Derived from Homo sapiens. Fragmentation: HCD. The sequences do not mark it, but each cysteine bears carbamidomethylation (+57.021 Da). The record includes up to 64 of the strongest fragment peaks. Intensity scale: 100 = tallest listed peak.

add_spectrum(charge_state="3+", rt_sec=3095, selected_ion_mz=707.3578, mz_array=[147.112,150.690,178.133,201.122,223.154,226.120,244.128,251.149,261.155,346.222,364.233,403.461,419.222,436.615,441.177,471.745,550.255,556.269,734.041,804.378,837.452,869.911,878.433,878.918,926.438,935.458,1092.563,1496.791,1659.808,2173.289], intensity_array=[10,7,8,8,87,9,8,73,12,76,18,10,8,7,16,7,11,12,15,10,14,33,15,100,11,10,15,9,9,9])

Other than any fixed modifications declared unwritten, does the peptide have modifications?
None to report.

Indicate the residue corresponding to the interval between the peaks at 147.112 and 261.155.
The gap comes to 114.043. The residue that fits is asparagine (N), residue mass 114.043.

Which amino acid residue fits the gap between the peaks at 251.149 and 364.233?
A difference of 113.084 is observed; it matches leucine or isoleucine (L/I), residue mass 113.084.

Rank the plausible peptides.
HILPPMDHSTISLQMGTNK, probability 99%

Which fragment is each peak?
878.918 y(16)^2 | 223.154 a(2) | 346.222 b(3)-H2O | 251.149 b(2) | 869.911 y(16)-H2O^2 | 364.233 b(3) | 441.177 int. PPMD | 878.433 y(8) | 1092.563 y(10) | 556.269 b(10)-H2O^2 | 261.155 y(2) | 935.458 y(17)^2 | 147.112 y(1) | 244.128 y(2)-NH3 | 419.222 y(4) | 201.122 int. IS

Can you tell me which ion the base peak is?
The ion observed at m/z 878.918 is y(16)^2. It represents the last 16 residues (PPMDHSTISLQMGTNK), charge 2+.

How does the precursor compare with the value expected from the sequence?
The theoretical value, m/z 707.3591, yields a relative error of -1.8 ppm.

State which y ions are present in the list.
y1, y2, y4, y8, y10, y16 and y17.